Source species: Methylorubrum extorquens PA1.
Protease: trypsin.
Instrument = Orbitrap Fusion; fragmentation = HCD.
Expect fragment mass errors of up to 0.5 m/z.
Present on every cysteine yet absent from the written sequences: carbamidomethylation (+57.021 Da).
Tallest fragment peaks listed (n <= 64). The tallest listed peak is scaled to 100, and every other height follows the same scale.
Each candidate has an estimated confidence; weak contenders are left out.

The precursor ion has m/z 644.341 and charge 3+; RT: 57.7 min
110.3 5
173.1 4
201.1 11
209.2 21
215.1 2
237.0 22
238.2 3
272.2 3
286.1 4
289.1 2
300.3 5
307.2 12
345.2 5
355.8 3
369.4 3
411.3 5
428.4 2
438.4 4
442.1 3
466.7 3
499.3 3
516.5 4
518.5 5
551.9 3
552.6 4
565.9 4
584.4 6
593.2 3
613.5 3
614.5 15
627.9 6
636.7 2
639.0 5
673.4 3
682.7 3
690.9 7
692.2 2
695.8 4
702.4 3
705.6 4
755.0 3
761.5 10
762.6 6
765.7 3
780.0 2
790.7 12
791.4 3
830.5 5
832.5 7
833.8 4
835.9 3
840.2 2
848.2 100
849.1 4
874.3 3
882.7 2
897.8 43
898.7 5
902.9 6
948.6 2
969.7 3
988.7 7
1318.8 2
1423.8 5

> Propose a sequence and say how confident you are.
HVDGLLEALTGPDGQRPR (confidence 0.99)

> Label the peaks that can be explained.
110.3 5 unknown
173.1 4 unknown
201.1 11 unknown
209.2 21 a2
215.1 2 unknown
237.0 22 b2
238.2 3 unknown
272.2 3 y2
286.1 4 unknown
289.1 2 unknown
300.3 5 unknown
307.2 12 y5++
345.2 5 unknown
355.8 3 unknown
369.4 3 unknown
411.3 5 y3-NH3
428.4 2 y3
438.4 4 unknown
442.1 3 unknown
466.7 3 unknown
499.3 3 unknown
516.5 4 unknown
518.5 5 unknown
551.9 3 unknown
552.6 4 unknown
565.9 4 unknown
584.4 6 y11++
593.2 3 unknown
613.5 3 y5
614.5 15 unknown
627.9 6 unknown
636.7 2 unknown
639.0 5 unknown
673.4 3 unknown
682.7 3 unknown
690.9 7 unknown
692.2 2 unknown
695.8 4 unknown
702.4 3 unknown
705.6 4 y13++
755.0 3 unknown
761.5 10 y14++
762.6 6 unknown
765.7 3 unknown
780.0 2 unknown
790.7 12 y15++
791.4 3 unknown
830.5 5 b16++
832.5 7 unknown
833.8 4 unknown
835.9 3 unknown
840.2 2 unknown
848.2 100 y16++
849.1 4 unknown
874.3 3 unknown
882.7 2 unknown
897.8 43 y17++
898.7 5 unknown
902.9 6 unknown
948.6 2 b9
969.7 3 unknown
988.7 7 unknown
1318.8 2 b13
1423.8 5 unknown

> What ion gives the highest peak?
Ion: y16++. m/z: 848.2. Corresponds to the last 16 residues (DGLLEALTGPDGQRPR), charge 2+.

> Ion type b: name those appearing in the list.
b2, b9, b13 and b16.

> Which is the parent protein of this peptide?
Ribosomal large subunit pseudouridine synthase D (KEC54_01135, A0AAX3WHK5), residues 256 to 273; number of other genes with the same peptide: 1.

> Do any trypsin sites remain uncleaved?
No missed cleavages.